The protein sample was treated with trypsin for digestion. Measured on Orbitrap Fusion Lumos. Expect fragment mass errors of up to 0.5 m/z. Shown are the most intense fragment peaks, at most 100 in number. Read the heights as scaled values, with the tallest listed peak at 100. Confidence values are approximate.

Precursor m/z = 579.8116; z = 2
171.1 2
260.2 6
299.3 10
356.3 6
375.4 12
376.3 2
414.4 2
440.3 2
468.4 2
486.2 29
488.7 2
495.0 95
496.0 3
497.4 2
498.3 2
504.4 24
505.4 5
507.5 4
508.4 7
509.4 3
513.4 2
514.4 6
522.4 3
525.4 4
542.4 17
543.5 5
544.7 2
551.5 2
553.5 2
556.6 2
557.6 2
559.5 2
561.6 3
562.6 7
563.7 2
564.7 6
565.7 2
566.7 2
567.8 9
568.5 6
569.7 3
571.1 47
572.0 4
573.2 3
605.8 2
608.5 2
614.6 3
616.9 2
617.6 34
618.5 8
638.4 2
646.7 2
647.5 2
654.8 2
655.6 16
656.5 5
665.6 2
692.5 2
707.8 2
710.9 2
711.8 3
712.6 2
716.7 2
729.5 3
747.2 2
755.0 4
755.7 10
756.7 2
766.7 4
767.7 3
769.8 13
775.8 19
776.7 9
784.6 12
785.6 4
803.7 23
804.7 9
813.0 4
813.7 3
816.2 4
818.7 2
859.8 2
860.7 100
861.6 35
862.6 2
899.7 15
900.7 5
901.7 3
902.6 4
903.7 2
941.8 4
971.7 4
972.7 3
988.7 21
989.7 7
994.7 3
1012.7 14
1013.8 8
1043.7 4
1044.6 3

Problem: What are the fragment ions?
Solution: 375.4 is y3 +DLK | 504.4 is y4 +E | 617.6 is y5 +L | 803.7 is y6 +W | 860.7 is y7 +G | 988.7 is y8 +Q | 495.0 is y8(2+) | 299.3 is b3 +GLQ | 356.3 is b4 +G | 542.4 is b5 +W | 655.6 is b6 +L | 784.6 is b7 +E | 899.7 is b8 +D | 1012.7 is b9 +L | 971.7 is y8-NH3 | 486.2 is y8-H2O(2+) | 525.4 is b5-NH3 | 638.4 is b6-NH3 | 766.7 is b7-H2O | 994.7 is b9-H2O | 571.1 is parent-H2O(2+) | 376.3 is y3 M+1 | 505.4 is y4 M+1 | 543.5 is b5 M+1 | 618.5 is y5 M+1 | 656.5 is b6 M+1 | 804.7 is y6 M+1 | 861.6 is y7 M+1 | 900.7 is b8 M+1 | 972.7 is y8-NH3 M+1 | 989.7 is y8 M+1 | 1013.8 is b9 M+1

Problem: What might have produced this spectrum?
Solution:
1. GLQGWLEDLK	near certain, 99%

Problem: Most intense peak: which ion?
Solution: m/z 860.7 is identified as y7, representing the last 7 residues (GWLEDLK), charge 1+.

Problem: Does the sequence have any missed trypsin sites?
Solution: Zero.

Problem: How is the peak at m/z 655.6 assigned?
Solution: The signal at m/z 655.6 is annotated b6: the first 6 residues (GLQGWL), charge 1+.